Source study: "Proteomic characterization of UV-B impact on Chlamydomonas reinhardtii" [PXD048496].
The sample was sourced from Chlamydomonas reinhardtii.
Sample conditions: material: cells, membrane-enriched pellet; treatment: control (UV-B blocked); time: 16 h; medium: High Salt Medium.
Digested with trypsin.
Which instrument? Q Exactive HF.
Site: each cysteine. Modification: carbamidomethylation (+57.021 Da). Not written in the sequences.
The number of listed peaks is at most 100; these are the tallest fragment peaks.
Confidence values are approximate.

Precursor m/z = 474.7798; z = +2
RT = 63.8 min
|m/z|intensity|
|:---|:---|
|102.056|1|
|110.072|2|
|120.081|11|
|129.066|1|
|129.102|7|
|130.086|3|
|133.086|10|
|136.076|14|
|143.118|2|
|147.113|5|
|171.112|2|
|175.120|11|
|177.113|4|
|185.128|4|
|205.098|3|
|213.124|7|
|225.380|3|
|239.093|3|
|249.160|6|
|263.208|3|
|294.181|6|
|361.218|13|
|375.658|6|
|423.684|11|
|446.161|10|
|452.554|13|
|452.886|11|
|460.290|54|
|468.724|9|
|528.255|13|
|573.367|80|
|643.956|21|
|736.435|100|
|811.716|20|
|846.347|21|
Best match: [Acetyl]-AVYLVSVR
Probability: 0.99
Modified residues: acetylation on the N-terminus | Precursor error: +1.1 ppm | Intensity explained: 58% | Bond coverage: 5 of 7 | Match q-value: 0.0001 | From protein: Endonuclease/exonuclease/phosphatase domain-containing protein (CHLRE_11g475900v5, A8JFP4) | Position in protein: 2-9 | Precursor neutral mass: 947.545 Da
Peak labels: 175.120 is y1; 361.218 is y3; 460.290 is y4; 573.367 is y5; 736.435 is y6; 213.124 is b2; 185.128 is a2; 136.076 is imm(Y)